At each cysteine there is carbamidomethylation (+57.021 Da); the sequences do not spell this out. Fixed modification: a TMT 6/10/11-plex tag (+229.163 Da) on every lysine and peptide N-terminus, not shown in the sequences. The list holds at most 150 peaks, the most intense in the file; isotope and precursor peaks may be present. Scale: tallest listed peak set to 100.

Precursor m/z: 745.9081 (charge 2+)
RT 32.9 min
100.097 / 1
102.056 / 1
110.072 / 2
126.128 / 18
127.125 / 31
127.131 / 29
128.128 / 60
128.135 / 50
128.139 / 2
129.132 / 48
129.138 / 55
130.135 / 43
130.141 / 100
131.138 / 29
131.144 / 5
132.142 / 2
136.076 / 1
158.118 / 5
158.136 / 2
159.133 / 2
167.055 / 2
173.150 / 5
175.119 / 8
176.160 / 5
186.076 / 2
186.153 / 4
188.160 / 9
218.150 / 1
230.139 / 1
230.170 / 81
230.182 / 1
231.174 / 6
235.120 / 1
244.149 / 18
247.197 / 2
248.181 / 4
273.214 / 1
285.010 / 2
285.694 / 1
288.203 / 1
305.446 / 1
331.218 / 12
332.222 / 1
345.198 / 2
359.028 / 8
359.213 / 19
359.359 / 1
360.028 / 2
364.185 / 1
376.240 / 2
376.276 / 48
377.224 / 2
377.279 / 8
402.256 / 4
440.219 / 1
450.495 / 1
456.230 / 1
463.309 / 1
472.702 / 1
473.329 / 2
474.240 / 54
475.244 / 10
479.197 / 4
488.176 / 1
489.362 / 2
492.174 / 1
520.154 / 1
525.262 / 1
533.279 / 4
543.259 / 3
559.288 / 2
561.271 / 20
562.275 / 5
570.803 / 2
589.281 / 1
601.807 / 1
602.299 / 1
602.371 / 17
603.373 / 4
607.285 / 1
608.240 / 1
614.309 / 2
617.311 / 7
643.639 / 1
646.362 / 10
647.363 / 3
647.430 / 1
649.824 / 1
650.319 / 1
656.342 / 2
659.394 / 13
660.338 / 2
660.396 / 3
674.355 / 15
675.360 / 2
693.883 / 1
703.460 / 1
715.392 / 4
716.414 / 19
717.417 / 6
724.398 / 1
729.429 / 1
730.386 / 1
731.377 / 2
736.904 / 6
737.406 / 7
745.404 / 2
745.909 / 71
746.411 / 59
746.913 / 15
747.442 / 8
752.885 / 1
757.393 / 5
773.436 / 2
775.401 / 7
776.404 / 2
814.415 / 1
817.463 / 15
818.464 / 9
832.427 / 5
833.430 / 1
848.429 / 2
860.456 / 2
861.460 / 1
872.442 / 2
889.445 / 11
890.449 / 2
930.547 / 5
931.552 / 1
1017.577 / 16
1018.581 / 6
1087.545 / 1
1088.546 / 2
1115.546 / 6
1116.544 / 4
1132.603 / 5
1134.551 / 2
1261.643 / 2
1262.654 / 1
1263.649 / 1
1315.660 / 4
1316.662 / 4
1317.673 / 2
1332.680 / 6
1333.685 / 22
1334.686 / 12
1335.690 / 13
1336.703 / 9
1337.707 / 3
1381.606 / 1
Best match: EDSLTGGPEK
Estimated confidence: 99%
Alternatives: none in contention
Elemental formula: C58[13C]8H109N13[15N]2O23
Error: -0.9 ppm
Bonds covered: 8 of 9
Protein match: Dystonin (Dst, Q91ZU6)
Position in protein: 2900-2909
Species: Mus musculus
Measured neutral mass: 1489.802 Da
Order taken from the database: P8-E9
Fragment assignments: 102.06: immonium E; 126.13: tag reporter; 127.13: tag reporter; 127.13: tag reporter; 128.13: tag reporter; 128.14: tag reporter; 128.14: tag reporter; 129.13: tag reporter; 129.14: tag reporter; 130.14: tag reporter; 130.14: tag reporter; 131.14: tag reporter; 131.14: tag reporter; 132.14: tag reporter isotope; 230.17: intact tag; 231.17: intact tag isotope; 331.22: a1; 332.22: a1 isotope; 359.21: b1; 376.28: y1; 377.28: y1 isotope; 456.23: b2-H2O; 474.24: b2; 475.24: b2 isotope; 533.28: a3; 543.26: b3-H2O; 561.27: b3; 562.28: b3 isotope; 602.37: y3; 603.37: y3 isotope; 646.36: a4; 647.36: a4 isotope; 656.34: b4-H2O; 659.39: y4; 660.40: y4 isotope; 674.36: b4; 675.36: b4 isotope; 716.41: y5; 717.42: y5 isotope; 736.90: parent-H2O²⁺; 737.41: parent-H2O²⁺ isotope; 745.91: parent²⁺; 746.41: parent²⁺ isotope; 746.91: parent²⁺ 2nd isotope; 757.39: b5-H2O; 775.40: b5; 776.40: b5 isotope; 814.42: b6-H2O; 817.46: y6; 818.46: y6 isotope; 832.43: b6; 833.43: b6 isotope; 889.45: b7; 890.45: b7 isotope; 930.55: y7; 931.55: y7 isotope; 1017.58: y8; 1018.58: y8 isotope; 1087.55: a9; 1115.55: b9; 1116.54: b9 isotope; 1132.60: y9

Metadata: The sample analysed here came from Mus musculus. Proteolysis was carried out with trypsin. For these measurements the instrument was Q Exactive and fragmentation was done by HCD.